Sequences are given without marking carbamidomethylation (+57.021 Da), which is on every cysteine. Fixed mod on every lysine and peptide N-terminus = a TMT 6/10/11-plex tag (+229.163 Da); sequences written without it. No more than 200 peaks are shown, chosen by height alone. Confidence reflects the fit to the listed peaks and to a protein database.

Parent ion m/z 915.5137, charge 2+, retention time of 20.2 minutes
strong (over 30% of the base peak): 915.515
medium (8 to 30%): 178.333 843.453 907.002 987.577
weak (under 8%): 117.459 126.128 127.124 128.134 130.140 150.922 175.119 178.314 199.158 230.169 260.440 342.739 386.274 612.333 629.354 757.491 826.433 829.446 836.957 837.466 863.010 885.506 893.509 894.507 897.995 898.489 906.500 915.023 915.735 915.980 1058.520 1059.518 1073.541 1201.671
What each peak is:
mz,ion
126.128,tag reporter
127.124,tag reporter
128.134,tag reporter
130.140,tag reporter
175.119,y1
230.169,cleaved tag
386.274,b1
612.333,b3-NH3
629.354,b3
757.491,y4
826.433,b5-NH3
843.453,b5
906.500,prec-H2O^2
907.002,prec-NH3^2
915.515,prec^2
987.577,y6
1073.541,b7
1201.671,y8
ID: RQDVDTEPQKR [99%]
Mods: only the fixed ones
Monoisotopic mass: 1829.0161 Da
Precursor mass error: -1.8 ppm
Bond coverage: 5 of 10
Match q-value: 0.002
Protein: Zinc finger CCCH domain-containing protein 13 (ZC3H13, Q5T200)
Position in protein: 93-103
Observed mass: 1829.013 Da
Stretches of unproven order: Q2-D3, V4-D5, T6-E7, P8-K10

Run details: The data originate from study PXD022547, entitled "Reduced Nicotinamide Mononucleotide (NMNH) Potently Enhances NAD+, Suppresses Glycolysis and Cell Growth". Species: Homo sapiens. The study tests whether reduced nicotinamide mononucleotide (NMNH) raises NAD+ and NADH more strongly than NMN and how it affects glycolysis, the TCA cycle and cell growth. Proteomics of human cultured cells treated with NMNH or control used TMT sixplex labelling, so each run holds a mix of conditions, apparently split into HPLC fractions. The digest was prepared with trypsin. Fragmentation by HCD; spectra measured on Orbitrap Fusion Lumos.